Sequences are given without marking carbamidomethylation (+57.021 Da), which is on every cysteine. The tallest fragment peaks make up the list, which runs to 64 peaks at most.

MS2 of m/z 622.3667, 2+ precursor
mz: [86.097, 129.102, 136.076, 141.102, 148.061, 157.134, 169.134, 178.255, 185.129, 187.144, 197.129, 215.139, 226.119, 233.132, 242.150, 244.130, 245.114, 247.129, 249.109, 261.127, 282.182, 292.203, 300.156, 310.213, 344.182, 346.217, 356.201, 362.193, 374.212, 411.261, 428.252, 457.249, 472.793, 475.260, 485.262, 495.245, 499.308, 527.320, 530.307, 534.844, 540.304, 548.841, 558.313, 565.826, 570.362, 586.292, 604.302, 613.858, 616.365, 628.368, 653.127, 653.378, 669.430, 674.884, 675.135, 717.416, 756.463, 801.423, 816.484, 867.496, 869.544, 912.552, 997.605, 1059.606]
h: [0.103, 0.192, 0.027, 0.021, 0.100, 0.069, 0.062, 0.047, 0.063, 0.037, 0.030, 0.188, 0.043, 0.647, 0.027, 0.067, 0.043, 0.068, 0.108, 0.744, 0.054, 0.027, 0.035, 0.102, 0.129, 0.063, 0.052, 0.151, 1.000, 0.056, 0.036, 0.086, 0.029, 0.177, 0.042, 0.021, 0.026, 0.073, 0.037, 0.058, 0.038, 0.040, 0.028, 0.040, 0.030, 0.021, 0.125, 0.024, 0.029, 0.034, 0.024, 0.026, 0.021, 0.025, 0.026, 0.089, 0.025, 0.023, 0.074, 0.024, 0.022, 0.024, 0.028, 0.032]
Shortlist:
#1 LADKVTKLQVE (0.99)
Molecular formula: C55H98N14O18
Explained intensity: 19%
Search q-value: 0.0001
From protein: Myosin-9 (MYH9, P35579)
Location: 1271-1281
Neutral mass: 1242.719 Da
Assigned peaks: {"Imm-L/I": 86.10, "y1": 148.06, "a2": 157.13, "b2": 185.13, "y2": 247.13, "b3": 300.16, "b4": 428.25, "y8^2": 472.79, "b9^2": 499.31, "b5": 527.32, "y9^2": 530.31, "b10^2": 548.84, "y10^2": 565.83, "precursor-NH3^2": 613.86, "y5": 616.37, "b6": 628.37, "y6": 717.42, "b7": 756.46, "y7": 816.48, "b8": 869.54, "b9": 997.61, "y9": 1059.61}

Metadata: Taxon: Homo sapiens. Sample conditions: material: cell lysate affinity pull-down; extract: anti-HA pull-down. The proteins underwent Glu-C digestion. These are HCD spectra acquired on Orbitrap Fusion Lumos.